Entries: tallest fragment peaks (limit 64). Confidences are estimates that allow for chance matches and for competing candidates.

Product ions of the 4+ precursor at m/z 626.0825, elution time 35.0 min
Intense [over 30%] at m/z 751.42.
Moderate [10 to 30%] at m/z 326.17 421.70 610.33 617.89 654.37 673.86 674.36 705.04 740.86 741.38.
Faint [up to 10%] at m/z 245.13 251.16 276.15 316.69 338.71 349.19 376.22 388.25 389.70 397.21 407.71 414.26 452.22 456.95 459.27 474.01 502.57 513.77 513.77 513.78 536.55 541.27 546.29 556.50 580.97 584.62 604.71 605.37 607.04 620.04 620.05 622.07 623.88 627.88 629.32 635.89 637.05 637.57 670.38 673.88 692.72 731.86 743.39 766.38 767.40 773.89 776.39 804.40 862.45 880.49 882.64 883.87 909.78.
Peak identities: 654.37 = y5, 751.42 = y6 +P, 376.22 = y6++, 673.86 = y12++, 773.89 = y14++ +AE, 421.70 = b7++, 513.77 = b9++ +LA, 740.86 = b13++, 776.39 = b14++ +A, 452.22 = y3-NH3, 862.45 = y7-NH3, 731.86 = b13-H2O++, 326.17 = internal PLD, 674.36 = y12++ M+1
Candidates: {"M[Oxidation]KNPFAHLAEPLDAAQPGKRFF": "90%"}
Mods: oxidation on M1 | Elemental formula: C115H173N31O30S | Mass error: +12.9 ppm | Protein match: Cytoplasmic aconitate hydratase (Aco1, P28271) | Taxon: Mus musculus | Observed mass: 2500.301 Da | Order not fixed by the main ion series: M1-H7, P11-D13, A15-Q16, G18-F22

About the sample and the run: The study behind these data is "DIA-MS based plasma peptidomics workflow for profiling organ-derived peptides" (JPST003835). The sample was taken from Mus musculus. Experimental condition: material: liver; extract: endogenous peptide extract. The experiment did not involve protease digestion of the sample. Data were collected on timsTOF HT.